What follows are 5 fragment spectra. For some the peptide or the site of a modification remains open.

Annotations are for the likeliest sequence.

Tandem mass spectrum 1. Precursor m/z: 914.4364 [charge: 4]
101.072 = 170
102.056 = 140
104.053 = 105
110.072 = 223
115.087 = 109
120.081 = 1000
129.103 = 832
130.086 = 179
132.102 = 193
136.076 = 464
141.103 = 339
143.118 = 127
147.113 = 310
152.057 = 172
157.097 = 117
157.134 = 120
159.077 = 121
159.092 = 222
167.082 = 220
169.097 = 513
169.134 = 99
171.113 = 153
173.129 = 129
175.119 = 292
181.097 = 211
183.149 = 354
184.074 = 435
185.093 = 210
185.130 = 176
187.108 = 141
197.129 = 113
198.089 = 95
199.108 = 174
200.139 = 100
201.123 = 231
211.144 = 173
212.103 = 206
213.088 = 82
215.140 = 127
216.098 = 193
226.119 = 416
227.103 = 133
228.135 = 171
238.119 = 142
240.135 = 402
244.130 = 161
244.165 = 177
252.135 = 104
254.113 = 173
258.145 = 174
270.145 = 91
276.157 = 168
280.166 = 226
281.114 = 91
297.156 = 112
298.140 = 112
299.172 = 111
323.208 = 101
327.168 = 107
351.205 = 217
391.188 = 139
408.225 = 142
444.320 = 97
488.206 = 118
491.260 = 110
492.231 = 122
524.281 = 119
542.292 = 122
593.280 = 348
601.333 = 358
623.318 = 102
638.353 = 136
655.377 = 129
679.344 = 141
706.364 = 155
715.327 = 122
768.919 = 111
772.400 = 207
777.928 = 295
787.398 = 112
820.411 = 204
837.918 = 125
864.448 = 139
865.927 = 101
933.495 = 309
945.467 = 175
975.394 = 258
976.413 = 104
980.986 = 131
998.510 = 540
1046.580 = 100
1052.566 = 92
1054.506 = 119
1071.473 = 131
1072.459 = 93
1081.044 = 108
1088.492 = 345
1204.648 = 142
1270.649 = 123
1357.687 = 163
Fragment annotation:
y1	175.119
y5	601.333
y8	998.510
y11	1270.649
y12	1357.687
y12++	679.344
y14++	772.400
y15++	837.918
y17++	945.467
y18++	980.986
y20++	1081.044
b3	244.130
b3-H2O	226.119
b4-H2O	297.156
Imm-Q	101.072
Imm-E	102.056
Imm-M	104.053
Imm-W	159.092
First choice: GSVAGSSLVS(ph)PSPSSLSLASQMSVSGSKPNWPELSR selected as M+1 (45%); GSVAGSSLVSPS(ph)PSSLSLASQMSVSGSKPNWPELSR selected as M+1 (15%); GSVAGSS(ph)LVSPSPSSLSLASQMSVSGSKPNWPELSR selected as M+1 (15%); GSVAGS(ph)SLVSPSPSSLSLASQMSVSGSKPNWPELSR selected as M+1 (5%)
Same sequence; the site is what is uncertain.
Taxon: Neurospora crassa

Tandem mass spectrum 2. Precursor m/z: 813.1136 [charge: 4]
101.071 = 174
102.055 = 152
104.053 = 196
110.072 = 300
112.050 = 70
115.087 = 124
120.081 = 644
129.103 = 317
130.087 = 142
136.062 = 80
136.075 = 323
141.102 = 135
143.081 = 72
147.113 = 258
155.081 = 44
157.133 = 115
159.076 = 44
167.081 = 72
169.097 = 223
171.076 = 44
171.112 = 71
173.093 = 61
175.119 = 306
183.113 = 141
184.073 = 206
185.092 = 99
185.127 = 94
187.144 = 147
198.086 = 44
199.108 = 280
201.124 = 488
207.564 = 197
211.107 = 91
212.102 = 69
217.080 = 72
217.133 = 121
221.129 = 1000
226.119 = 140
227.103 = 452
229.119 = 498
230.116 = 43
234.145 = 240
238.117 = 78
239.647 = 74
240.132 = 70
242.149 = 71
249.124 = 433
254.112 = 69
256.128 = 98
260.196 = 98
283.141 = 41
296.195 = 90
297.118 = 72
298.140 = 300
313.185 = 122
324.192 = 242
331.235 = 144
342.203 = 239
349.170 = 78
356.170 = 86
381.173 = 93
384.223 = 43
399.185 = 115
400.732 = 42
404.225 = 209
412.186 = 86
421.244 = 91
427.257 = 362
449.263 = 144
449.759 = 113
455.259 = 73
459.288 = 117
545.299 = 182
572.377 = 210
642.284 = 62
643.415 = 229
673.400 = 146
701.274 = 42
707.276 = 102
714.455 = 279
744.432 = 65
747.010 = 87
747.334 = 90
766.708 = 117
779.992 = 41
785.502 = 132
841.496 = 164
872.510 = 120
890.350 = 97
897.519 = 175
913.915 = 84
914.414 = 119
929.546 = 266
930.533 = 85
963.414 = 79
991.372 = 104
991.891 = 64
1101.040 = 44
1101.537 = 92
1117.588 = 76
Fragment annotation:
y1	147.113
y2	260.196
y3	331.235
y4	459.288
y5	572.377
y6	643.415
y7	714.455
y8	785.502
y9	872.510
y10	929.546
y12	1117.588
b2	249.124
b3	412.186
y1-H2O	129.103
y1-NH3	130.087
a2	221.129
internal SAA-H2O	212.102
internal SAA	230.116
internal PEA	298.140
internal ALQ	313.185
internal AALQ	384.223
internal TPEA	399.185
Imm-Q	101.071
Imm-E	102.055
Imm-M	104.053
Imm-F	120.081
Imm-Y	136.075
First choice: TFYSSSAFS(ph)PSSETPEATSSGMGSAAALQALK selected as M+1 (35%); TFYSS(ph)SAFSPSSETPEATSSGMGSAAALQALK selected as M+1 (15%); TFYS(ph)SSAFSPSSETPEATSSGMGSAAALQALK selected as M+1 (15%); TFYSSS(ph)AFSPSSETPEATSSGMGSAAALQALK selected as M+1 (15%)
Same sequence; the site is what is uncertain.

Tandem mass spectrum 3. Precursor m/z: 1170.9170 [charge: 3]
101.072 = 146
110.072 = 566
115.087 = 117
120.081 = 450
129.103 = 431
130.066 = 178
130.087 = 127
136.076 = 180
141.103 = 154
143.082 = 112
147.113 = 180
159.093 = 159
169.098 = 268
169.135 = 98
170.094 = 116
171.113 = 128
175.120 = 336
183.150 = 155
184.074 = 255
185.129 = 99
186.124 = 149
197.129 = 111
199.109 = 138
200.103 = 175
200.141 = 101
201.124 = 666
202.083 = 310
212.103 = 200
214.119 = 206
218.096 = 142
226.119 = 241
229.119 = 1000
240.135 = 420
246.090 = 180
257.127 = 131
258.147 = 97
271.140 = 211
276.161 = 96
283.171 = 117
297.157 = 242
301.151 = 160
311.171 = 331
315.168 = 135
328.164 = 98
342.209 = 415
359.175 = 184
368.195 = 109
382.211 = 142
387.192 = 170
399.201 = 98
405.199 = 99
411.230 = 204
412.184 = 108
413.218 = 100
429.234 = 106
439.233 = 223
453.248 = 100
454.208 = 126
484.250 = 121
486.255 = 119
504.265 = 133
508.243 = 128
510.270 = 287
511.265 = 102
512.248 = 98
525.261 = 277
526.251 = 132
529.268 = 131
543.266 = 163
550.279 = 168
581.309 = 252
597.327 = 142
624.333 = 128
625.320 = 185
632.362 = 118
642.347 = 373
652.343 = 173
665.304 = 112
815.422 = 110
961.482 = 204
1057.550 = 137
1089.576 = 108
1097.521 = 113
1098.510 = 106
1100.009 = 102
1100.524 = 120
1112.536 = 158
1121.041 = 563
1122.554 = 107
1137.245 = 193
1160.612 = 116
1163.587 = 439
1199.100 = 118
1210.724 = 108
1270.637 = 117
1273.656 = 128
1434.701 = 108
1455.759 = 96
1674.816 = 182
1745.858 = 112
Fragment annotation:
y1	147.113
y3	405.199
y4	504.265
y5	632.362
y8	961.482
y9	1089.576
y10	1160.612
y16	1674.816
y17	1745.858
y25++	1163.587
y26++	1199.100
y33++	1434.701
b2	229.119
b4	429.234
b6	642.347
y1-H2O	129.103
y1-NH3	130.087
y2-H2O	258.147
y2-NH3++	130.066
y3-H2O	387.192
y4-H2O	486.255
b4-H2O	411.230
b5-H2O	525.261
b5-NH3	526.251
b6-H2O	624.333
b6-NH3	625.320
a2	201.124
internal GAA	200.103
internal GSG	202.083
internal AAA	214.119
internal AAP	240.135
internal GGAA	257.127
internal NVG	271.140
internal LSN-H2O	297.157
internal SNV	301.151
internal AAAP	311.171
internal LSN	315.168
internal PAAAG	368.195
internal PAAAGA	439.233
First choice: DLLSNVGSGGAAAAPAAAGAAAAGGAAEEAKAEEKVEEK selected as M+1 (90%)
PTMs: none; Calculated monoisotopic mass: 3508.7281 Da; Backbone bonds with an ion: 14 of 38; Taxon: Neurospora crassa; Order taken from the database: D1-L2, L3-S4, N5-V6, G7-A13, P15-A22, G24-E29, A32-E34

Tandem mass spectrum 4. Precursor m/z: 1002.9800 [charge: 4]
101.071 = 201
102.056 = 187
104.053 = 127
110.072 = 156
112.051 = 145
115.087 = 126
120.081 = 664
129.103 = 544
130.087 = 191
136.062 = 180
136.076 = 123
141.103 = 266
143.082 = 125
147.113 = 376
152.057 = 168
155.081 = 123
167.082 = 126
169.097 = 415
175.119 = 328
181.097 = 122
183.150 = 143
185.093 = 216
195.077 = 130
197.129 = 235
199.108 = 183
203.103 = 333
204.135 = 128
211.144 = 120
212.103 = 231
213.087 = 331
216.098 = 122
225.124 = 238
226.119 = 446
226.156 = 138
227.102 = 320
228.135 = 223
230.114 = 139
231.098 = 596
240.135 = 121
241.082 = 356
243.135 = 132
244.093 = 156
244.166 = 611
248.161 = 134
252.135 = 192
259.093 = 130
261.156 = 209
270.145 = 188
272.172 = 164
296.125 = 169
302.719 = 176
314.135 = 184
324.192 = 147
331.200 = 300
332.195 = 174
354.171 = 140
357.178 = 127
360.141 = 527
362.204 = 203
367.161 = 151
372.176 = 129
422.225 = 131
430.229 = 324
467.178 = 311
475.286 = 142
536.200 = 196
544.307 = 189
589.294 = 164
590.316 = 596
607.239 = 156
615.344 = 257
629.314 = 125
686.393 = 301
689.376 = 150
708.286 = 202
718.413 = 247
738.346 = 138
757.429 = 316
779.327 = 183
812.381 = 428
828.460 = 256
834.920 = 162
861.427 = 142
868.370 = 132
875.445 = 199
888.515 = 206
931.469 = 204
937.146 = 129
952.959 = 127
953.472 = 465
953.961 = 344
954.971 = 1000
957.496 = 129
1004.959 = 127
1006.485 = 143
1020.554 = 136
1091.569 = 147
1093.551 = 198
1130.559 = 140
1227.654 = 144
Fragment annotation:
y1	147.113
y2	244.166
y3	331.200
y6	544.307
y7	615.344
y8	686.393
y9	757.429
y10	828.460
y11	957.496
b2	231.098
b3	360.141
b17++	953.961
y1-H2O	129.103
y1-NH3	130.087
y2-H2O	226.156
y5-H2O++	228.135
b2-H2O	213.087
a2	203.103
internal AAS-H2O	212.103
internal AAS	230.114
internal APA	240.135
internal TAP-H2O	252.135
internal TAP	270.145
internal EEI	372.176
Imm-E	102.056
First choice: TEEIETAPAPEPEAERRPS(ph)PAAATAEPATEAAAAAAASPK selected as M+1 (55%); TEEIET(ph)APAPEPEAERRPSPAAATAEPATEAAAAAAASPK selected as M+1 (25%)
Same sequence; the site is what is uncertain.

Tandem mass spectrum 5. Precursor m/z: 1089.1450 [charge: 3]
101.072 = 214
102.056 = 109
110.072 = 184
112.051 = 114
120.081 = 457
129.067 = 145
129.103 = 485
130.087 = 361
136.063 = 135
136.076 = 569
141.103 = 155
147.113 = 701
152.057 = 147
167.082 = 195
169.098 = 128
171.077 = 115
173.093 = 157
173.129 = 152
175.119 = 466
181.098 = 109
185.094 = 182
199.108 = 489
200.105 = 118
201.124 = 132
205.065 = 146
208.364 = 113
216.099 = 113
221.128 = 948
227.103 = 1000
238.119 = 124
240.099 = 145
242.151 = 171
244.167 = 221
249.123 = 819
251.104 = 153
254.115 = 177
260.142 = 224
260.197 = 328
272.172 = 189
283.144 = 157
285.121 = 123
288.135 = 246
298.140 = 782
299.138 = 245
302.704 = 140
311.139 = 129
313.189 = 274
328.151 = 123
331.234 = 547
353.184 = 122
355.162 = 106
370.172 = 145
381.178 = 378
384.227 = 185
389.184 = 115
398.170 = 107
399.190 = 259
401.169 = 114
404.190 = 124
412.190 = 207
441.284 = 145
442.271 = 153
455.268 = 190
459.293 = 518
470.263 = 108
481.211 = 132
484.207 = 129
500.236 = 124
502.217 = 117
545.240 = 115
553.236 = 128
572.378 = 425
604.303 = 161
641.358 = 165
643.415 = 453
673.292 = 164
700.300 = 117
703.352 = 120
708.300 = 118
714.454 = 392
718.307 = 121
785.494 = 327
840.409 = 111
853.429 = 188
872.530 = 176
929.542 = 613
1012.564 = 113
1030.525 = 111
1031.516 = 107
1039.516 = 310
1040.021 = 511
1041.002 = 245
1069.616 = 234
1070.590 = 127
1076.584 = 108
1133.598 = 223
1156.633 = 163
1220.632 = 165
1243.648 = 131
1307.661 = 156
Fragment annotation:
y1	147.113
y2	260.197
y3	331.234
y4	459.293
y5	572.378
y6	643.415
y7	714.454
y8	785.494
y9	872.530
y10	929.542
y11	1076.584
y12	1133.598
y13	1220.632
y14	1307.661
y18++	853.429
b2	249.123
b3	412.190
b6	673.292
y1-H2O	129.103
y1-NH3	130.087
y4-H2O	441.284
y4-NH3	442.271
y13-CH4SO	1156.633
b4-H2O	481.211
a2	221.128
internal GSA	216.099
internal PEA	298.140
internal ALQ	313.189
internal ETP	328.151
internal AALQ	384.227
internal FYS	398.170
internal TPEA	399.190
internal PSSE	401.169
internal PSSET	502.217
Imm-Q	101.072
Imm-E	102.056
Imm-F	120.081
Imm-Y	136.076
First choice: TFYSSSAFS(ph)PSSETPEATSSGM(ox)GSAAALQALK selected as M+1 (70%); TFYSSSAFSPSSET(ph)PEATSSGM(ox)GSAAALQALK selected as M+1 (5%); TFYSSS(ph)AFSPSSETPEATSSGM(ox)GSAAALQALK selected as M+1 (5%)
Same sequence; the site is what is uncertain.
Taxon: Neurospora crassa

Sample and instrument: The sample was taken from Neurospora crassa. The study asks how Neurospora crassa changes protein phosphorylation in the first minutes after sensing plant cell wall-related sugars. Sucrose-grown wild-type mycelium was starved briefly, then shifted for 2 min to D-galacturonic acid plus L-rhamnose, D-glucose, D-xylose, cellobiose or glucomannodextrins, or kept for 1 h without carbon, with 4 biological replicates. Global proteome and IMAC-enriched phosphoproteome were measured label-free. Digestion protease: trypsin. Data were collected on Q Exactive.